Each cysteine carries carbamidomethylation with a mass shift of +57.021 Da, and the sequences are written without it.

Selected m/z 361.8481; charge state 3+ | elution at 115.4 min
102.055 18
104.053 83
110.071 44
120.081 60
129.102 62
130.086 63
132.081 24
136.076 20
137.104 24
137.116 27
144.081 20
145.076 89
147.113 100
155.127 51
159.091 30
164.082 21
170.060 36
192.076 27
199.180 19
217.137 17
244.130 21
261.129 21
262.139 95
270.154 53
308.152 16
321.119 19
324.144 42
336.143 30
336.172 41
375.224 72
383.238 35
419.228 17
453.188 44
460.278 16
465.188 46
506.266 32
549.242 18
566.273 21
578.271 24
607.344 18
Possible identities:
1. (carb)-QFWIGFN(deam)K, probability 85%
2. something else, probability 15%
PTMs: carbamylation on the N-terminus and deamidation on N7
Molecular formula: C53H70N12O13
Monoisotopic mass: 1082.5185 Da
Precursor error: +3.6 ppm
Share of listed intensity explained: 29%
Fragment annotation: 120.08 = Imm-F, 129.10 = y_1-H2O, 130.09 = y_1-NH3, 147.11 = y_1, 159.09 = Imm-W, 244.13 = y_2-H2O, 262.14 = y_2

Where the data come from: organism=Homo sapiens. Sample details: material: prostate tissue (FFPE); method: Super-SILAC spike-in, Q Exactive; extract: whole cell protein extract, FASP, SAX fractionated. The digesting enzyme was trypsin. Tandem mass spectra were obtained by HCD.